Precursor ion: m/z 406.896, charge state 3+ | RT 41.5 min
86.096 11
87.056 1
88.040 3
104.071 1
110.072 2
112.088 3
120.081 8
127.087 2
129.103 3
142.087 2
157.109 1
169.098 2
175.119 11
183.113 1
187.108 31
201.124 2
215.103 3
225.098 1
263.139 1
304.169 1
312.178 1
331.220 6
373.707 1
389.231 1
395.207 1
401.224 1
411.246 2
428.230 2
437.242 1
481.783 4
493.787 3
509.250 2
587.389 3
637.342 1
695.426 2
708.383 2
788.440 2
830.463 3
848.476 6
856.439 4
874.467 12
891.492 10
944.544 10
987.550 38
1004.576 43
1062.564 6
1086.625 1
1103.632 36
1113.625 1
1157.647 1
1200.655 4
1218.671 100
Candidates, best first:
* DVIQRFERR | 99%
Modifications: none; Chemical formula: C52H87N19O15; Calculated monoisotopic mass: 1217.6629 Da; Matched intensity: 72%; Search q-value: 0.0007; Order not shown by the fragments: D1-V2, Q4-R5, F6-E7
Annotation:
86.096: immonium L/I
88.040: a1
112.088: immonium R-NH3
120.081: immonium F
157.109: y1-H2O
175.119: y1
187.108: a2
215.103: b2
304.169: y4(2+)
331.220: y2
373.707: y5-NH3(2+)
401.224: p-NH3(3+)
437.242: y6-H2O(2+)
493.787: y7-H2O(2+)
874.467: y6-NH3
891.492: y6
987.550: y7-NH3
1004.576: y7
1086.625: y8-NH3
1218.671: p
Probably mixed in: NTFFAKNGYR/3 at m/z 406.54, with y3 395.207, y4 509.250, y5 637.342, y6 708.383

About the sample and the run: Sample source (organism): Homo sapiens. The sample: extract: MHC class I immunoprecipitated peptides. The spectra come from peptides that were not subjected to protease digestion. MS/MS acquired on orbitrap.